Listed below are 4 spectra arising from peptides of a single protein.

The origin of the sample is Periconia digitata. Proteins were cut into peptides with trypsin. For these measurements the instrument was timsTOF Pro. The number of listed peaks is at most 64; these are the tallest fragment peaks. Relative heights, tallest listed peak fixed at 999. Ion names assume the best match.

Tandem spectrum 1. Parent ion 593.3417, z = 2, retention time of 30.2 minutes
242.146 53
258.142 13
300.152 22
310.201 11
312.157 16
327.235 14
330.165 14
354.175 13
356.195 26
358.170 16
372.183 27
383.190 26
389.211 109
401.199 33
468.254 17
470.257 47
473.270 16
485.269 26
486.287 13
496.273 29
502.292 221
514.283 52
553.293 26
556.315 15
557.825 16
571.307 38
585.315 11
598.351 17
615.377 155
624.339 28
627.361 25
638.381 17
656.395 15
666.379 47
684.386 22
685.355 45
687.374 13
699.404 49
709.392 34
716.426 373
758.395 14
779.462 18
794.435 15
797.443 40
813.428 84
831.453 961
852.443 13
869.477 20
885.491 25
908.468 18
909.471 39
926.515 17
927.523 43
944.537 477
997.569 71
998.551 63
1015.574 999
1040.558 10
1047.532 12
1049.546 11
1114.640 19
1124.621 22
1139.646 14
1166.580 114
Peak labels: 389.211 [y3], 502.292 [y4], 615.377 [y5], 716.426 [y6], 831.453 [y7], 944.537 [y8], 1015.574 [y9], 1114.640 [y10], 557.825 [y10++], 242.146 [b3], 470.257 [b5], 571.307 [b6], 684.386 [b7], 258.142 [y2-NH3], 372.183 [y3-NH3], 485.269 [y4-NH3], 598.351 [y5-NH3], 699.404 [y6-NH3], 926.515 [y8-H2O], 927.523 [y8-NH3], 997.569 [y9-H2O], 998.551 [y9-NH3], 553.293 [b6-H2O], 666.379 [b7-H2O], 779.462 [b8-H2O], 656.395 [a7], 300.152 [internal ALD], 330.165 [internal LDT], 401.199 [internal ALDT]
Best match: AVALDTILNQK, 99%

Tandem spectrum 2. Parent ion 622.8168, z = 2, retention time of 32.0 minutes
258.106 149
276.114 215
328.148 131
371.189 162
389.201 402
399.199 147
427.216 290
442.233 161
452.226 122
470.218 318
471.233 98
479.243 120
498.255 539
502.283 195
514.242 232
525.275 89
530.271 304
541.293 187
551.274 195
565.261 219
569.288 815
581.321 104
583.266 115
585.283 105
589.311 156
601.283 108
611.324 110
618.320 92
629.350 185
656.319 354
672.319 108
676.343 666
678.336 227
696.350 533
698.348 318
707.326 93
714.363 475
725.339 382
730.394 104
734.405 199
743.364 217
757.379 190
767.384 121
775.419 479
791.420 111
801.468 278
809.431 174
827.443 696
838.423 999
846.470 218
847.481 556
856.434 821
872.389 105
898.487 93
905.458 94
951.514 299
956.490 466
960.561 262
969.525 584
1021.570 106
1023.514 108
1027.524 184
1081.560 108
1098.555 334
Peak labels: 276.114 [y2], 389.201 [y3], 502.283 [y4], 589.311 [y5], 676.343 [y6], 775.419 [y7], 470.218 [b5], 569.288 [b6], 656.319 [b7], 743.364 [b8], 856.434 [b9], 969.525 [b10], 1098.555 [b11], 258.106 [y2-H2O], 371.189 [y3-H2O], 551.274 [b6-H2O], 725.339 [b8-H2O], 838.423 [b9-H2O], 951.514 [b10-H2O], 541.293 [a6], 328.148 [internal PTE], 427.216 [internal PTEV]
Best match: AAPTEVSSILEQ, 99%

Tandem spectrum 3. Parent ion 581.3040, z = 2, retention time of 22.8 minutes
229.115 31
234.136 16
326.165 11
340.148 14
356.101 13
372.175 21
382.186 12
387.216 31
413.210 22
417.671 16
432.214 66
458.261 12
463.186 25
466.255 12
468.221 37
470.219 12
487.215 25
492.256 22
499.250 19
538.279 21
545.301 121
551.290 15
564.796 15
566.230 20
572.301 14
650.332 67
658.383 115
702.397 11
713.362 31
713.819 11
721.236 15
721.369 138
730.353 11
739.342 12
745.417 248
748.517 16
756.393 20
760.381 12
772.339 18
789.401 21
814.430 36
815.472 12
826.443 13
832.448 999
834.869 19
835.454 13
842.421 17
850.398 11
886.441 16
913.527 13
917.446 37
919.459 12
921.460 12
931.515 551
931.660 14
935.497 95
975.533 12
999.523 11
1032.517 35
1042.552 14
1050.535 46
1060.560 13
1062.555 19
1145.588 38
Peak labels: 432.214 [y3], 545.301 [y4], 658.383 [y5], 745.417 [y6], 832.448 [y7], 931.515 [y8], 466.255 [y8++], 1060.560 [y9], 814.430 [y7-H2O], 1042.552 [y9-H2O], 572.301 [prec-H2O++], 229.115 [internal EV]
Best match: TEVSSILEQR, 99%

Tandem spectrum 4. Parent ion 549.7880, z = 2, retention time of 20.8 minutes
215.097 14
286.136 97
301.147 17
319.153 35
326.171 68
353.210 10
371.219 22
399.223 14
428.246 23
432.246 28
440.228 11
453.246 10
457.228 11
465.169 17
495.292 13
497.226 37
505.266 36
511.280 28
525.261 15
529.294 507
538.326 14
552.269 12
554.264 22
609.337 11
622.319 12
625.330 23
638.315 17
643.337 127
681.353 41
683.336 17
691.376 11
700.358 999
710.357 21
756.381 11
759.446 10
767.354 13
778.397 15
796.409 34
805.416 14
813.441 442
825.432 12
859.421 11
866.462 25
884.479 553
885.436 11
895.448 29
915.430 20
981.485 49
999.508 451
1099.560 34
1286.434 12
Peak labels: 432.246 [y4], 529.294 [y5], 643.337 [y6], 700.358 [y7], 813.441 [y8], 884.479 [y9], 999.508 [y10], 286.136 [b3], 399.223 [b4], 895.448 [b9], 301.147 [y3-H2O], 511.280 [y5-H2O], 625.330 [y6-H2O], 683.336 [y7-NH3], 796.409 [y8-NH3], 866.462 [y9-H2O], 981.485 [y10-H2O], 552.269 [b6-H2O], 326.171 [internal PID]
Best match: VDALGNPIDGK, 99%

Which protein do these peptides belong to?
ATP synthase subunit alpha (PDIGIT_LOCUS2153, A0A9W4U388).

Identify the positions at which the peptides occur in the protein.
AAPTEVSSILEQ (47-58), TEVSSILEQR (50-59), VDALGNPIDGK (152-162), AVALDTILNQK (221-231).

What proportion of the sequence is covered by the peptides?
Sequence coverage: 35/553 residues, 6%.